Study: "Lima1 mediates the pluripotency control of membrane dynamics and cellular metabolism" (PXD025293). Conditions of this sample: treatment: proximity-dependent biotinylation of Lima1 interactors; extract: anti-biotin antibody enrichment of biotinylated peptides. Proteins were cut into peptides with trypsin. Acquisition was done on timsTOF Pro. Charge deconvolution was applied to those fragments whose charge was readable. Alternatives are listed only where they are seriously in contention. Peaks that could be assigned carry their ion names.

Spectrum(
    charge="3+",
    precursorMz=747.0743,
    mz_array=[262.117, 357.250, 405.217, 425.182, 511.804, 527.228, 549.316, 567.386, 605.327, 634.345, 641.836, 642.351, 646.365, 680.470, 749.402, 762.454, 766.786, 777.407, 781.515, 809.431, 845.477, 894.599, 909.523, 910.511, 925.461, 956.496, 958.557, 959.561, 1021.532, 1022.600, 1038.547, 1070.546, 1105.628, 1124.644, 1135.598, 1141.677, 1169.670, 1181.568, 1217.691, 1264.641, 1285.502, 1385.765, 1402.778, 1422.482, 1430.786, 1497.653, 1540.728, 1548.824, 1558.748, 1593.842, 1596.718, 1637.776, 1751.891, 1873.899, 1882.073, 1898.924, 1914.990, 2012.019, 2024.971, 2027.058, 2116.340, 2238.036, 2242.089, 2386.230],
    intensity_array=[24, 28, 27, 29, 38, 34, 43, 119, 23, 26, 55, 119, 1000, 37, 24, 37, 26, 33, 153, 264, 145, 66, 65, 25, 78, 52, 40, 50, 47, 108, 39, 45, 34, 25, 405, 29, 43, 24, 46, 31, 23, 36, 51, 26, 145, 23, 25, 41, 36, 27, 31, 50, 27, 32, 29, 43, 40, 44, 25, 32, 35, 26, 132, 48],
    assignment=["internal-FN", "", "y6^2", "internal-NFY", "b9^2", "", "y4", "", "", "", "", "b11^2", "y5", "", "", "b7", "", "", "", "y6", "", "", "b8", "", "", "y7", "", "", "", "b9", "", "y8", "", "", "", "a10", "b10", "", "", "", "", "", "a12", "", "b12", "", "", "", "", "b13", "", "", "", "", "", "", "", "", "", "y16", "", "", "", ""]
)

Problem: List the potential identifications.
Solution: LVGIHELFLFNFYPFVQR
Assignment confidence: firm, 99%